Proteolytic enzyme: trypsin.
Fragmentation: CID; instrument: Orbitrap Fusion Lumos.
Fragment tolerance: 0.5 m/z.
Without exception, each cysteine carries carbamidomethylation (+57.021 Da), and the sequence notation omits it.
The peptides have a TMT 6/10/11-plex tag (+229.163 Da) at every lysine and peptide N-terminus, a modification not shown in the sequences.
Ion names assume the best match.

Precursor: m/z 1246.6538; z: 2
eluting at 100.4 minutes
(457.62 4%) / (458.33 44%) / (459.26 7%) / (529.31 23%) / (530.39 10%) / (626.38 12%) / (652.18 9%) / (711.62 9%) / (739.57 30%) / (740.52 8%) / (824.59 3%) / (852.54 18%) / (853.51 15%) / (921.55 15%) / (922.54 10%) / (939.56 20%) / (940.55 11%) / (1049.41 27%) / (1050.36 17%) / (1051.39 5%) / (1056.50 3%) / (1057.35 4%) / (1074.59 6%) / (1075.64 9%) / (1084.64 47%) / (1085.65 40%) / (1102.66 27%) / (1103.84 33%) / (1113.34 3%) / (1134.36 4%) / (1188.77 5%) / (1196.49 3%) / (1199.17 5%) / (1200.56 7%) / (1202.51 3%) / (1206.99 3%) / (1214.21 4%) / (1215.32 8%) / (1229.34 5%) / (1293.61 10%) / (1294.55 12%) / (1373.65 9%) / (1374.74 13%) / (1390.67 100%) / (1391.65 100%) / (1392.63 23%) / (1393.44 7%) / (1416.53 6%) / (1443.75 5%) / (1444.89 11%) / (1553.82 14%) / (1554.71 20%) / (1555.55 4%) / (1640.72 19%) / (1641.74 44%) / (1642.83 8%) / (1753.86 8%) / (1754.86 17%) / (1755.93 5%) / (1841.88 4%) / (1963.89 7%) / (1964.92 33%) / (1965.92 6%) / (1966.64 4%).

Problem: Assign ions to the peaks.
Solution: {"652.18": "y5", "1049.41": "y9", "1196.49": "y10", "1293.61": "y11", "1390.67": "y12", "1553.82": "y13", "1640.72": "y14", "1753.86": "y15", "1963.89": "y17", "1075.64": "y19++", "458.33": "b2", "529.31": "b3", "626.38": "b4", "739.57": "b5", "852.54": "b6", "939.56": "b7", "1102.66": "b8", "1443.75": "b11", "1373.65": "y12-NH3", "921.55": "b7-H2O", "1084.64": "b8-H2O", "824.59": "a6", "1074.59": "a8", "459.26": "b2 isotope", "530.39": "b3 isotope", "740.52": "b5 isotope", "922.54": "b7-H2O isotope", "940.55": "b7 isotope", "1050.36": "y9 isotope", "1085.65": "b8-H2O isotope", "1391.65": "y12 isotope"}

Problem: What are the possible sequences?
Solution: LDAPIISYPPFPGNESNYLR
Confidence: 0.99

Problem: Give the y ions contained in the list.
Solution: y5, y9, y10, y11, y12, y13, y14, y15, y17 and y19.

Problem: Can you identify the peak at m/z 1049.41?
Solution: The ion y9 gives the peak at m/z 1049.41; it corresponds to the last 9 residues (PGNESNYLR), charge 1+.